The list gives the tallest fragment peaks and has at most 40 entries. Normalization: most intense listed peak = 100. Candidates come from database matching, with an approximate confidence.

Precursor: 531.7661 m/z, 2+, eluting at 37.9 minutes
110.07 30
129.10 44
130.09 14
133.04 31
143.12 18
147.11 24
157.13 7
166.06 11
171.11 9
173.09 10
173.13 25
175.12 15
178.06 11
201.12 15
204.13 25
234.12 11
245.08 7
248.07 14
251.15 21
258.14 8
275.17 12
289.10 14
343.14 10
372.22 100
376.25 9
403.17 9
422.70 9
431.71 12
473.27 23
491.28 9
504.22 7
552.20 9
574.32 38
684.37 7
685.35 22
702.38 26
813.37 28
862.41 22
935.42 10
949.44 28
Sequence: LSC[Carbamidomethyl]QTTPAGK - secure, 99%
Modifications: carbamidomethylation on C3
Theoretical neutral mass: 1061.5175 Da
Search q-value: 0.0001
Protein: Mediator of DNA damage checkpoint protein 1 (Mdc1, Q5PSV9)
Location: 938-947
Order not shown by the fragments: none
What each peak is:
110.07 30 n/a
129.10 44 y1-H2O
130.09 14 y1-NH3
133.04 31 imm C(cam)
143.12 18 n/a
147.11 24 y1
157.13 7 n/a
166.06 11 n/a
171.11 9 n/a
173.09 10 n/a
173.13 25 a2
175.12 15 n/a
178.06 11 n/a
201.12 15 b2
204.13 25 y2
234.12 11 n/a
245.08 7 n/a
248.07 14 int SC[Carbamidomethyl]
251.15 21 n/a
258.14 8 y3-NH3
275.17 12 y3
289.10 14 int C[Carbamidomethyl]Q
343.14 10 b3-H2O
372.22 100 y4
376.25 9 n/a
403.17 9 n/a
422.70 9 y8-H2O++
431.71 12 y8++
473.27 23 y5
491.28 9 n/a
504.22 7 n/a
552.20 9 n/a
574.32 38 y6
684.37 7 y7-H2O
685.35 22 y7-NH3
702.38 26 y7
813.37 28 n/a
862.41 22 y8
935.42 10 n/a
949.44 28 y9

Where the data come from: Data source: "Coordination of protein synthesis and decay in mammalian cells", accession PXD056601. Sample source (organism): Mus musculus. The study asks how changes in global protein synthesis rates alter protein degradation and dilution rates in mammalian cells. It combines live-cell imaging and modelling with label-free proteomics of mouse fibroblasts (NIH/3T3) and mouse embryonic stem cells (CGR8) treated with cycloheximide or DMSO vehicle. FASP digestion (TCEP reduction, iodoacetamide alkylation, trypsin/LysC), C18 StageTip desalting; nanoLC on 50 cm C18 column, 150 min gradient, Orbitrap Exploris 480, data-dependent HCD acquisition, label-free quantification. Digestion was done with trypsin. Mass spectrometer Orbitrap Exploris 480, fragmentation HCD.